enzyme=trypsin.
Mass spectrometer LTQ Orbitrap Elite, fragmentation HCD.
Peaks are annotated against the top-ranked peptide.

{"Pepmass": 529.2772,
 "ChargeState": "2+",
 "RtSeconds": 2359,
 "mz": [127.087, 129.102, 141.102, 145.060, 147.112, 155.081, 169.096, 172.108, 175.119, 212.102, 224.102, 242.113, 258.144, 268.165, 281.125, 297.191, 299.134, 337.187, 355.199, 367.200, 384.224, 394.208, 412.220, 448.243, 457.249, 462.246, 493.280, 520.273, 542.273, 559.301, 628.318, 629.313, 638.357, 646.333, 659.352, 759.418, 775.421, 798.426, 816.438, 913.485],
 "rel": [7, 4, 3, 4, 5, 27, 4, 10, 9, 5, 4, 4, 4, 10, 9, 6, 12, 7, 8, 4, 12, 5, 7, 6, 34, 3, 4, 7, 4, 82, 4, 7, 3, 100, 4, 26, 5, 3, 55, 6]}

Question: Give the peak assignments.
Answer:
mz,ion
127.087,internal GP-CO
145.060,b2
155.081,internal GP
175.119,y1
212.102,internal GPG
224.102,b3-H2O
242.113,b3
268.165,internal PGI
281.125,b4-H2O
299.134,b4
384.224,a5
394.208,b5-H2O
412.220,b5
448.243,y7-H2O++
457.249,y7++
520.273,parent-H2O++
628.318,y4-H2O
629.313,y4-NH3
646.333,y4
759.418,y5
798.426,y6-H2O
816.438,y6
913.485,y7

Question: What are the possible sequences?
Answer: SGPGIWRER [good]